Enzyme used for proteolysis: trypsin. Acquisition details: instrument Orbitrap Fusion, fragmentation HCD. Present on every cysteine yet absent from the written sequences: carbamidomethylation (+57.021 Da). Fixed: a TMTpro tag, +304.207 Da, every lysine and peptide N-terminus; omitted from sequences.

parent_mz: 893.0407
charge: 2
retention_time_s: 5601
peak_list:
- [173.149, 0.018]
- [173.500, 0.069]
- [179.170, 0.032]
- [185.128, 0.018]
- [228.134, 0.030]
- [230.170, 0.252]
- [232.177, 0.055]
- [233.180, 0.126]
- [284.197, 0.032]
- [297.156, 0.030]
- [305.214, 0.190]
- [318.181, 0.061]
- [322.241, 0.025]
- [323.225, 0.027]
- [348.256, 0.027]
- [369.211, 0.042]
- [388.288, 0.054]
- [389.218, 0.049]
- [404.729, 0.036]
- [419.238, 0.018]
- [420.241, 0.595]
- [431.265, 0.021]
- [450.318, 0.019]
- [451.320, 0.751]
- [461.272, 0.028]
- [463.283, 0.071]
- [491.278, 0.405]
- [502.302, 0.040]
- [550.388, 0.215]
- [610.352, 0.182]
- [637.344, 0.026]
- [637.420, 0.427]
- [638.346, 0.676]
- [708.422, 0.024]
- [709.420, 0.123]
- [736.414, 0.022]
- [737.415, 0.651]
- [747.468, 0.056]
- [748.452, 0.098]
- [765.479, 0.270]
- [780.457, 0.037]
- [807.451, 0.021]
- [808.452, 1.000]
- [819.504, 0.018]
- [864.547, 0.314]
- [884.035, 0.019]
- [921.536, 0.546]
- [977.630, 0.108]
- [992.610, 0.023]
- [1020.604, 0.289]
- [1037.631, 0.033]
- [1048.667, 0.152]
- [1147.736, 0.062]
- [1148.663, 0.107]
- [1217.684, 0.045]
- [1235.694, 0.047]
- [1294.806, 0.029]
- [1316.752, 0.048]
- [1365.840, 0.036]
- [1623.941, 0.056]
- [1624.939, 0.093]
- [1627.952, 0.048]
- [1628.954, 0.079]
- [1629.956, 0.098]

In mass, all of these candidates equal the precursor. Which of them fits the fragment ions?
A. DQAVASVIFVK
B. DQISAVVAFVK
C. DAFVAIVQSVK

Option C: DAFVAIVQSVK. b and y ion matches: 5 for A, 5 for B and 19 for C.

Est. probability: 99%
Identified fragments:
808.452: b(5)+
451.320: y(1)+
638.346: b(3)+
737.415: b(4)+
420.241: b(1)+
921.536: b(6)+
637.420: y(3)+
491.278: b(2)+
864.547: y(5)+
1020.604: b(7)+
765.479: y(4)+
550.388: y(2)+
305.214: intact tag
610.352: a(3)+
1048.667: y(7)+
709.420: a(4)+
977.630: y(6)+
1148.663: b(8)+
748.452: y(4)-NH3+
463.283: a(2)+
1147.736: y(8)+
318.181: internal-AFV
747.468: y(4)-H2O+
389.218: internal-AFVA
1316.752: b(10)-H2O+
1235.694: b(9)+
1217.684: b(9)-H2O+
780.457: a(5)+
1365.840: y(10)+
284.197: internal-VAI
228.134: internal-VQ
1294.806: y(9)+
992.610: a(7)+
431.265: internal-FVAI
884.035: p-H2O++
185.128: internal-AI